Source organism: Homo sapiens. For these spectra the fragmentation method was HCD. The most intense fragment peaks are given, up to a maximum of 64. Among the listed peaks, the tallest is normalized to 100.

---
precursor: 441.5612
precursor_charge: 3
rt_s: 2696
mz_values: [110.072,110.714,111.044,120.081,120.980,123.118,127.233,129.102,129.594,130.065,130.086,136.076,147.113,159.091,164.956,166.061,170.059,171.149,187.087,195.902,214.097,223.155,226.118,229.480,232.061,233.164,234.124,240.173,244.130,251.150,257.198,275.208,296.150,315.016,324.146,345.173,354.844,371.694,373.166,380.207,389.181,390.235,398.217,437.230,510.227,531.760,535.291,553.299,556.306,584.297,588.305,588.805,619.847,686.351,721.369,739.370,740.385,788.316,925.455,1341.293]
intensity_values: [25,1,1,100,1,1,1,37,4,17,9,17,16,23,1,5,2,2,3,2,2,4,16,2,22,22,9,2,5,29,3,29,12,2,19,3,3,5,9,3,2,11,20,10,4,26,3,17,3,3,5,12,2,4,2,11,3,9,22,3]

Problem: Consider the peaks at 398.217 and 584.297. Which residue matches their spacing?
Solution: Here the gap is 186.080, a match for tryptophan (W) with its residue mass of 186.079.

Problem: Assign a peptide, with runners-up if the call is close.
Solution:
- FLHWWYDKK, 99%

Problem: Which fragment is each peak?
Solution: 120.081 = F immonium; 129.102 = y1-18; 251.150 = internal-LH; 275.208 = y2; 531.760 = y7(2+); 110.072 = H immonium; 159.091 = W immonium; 925.455 = y6; 233.164 = a2; 398.217 = b3; 324.146 = internal-HW; 136.076 = Y immonium; 553.299 = y4; 147.113 = y1; 296.150 = internal-HW-28; 390.235 = y3; 739.370 = y5; 437.230 = internal-LHW; 373.166 = internal-WW; 130.086 = y1-17; 244.130 = internal-DK; 588.305 = y8(2+); 223.155 = internal-LH-28; 510.227 = internal-HWW; 129.594 = y2-17(2+); 354.844 = y7(3+); 584.297 = b4; 257.198 = y2-18; 556.306 = a4; 345.173 = internal-WW-28; 535.291 = y4-18; 380.207 = b3-18; 721.369 = y5-18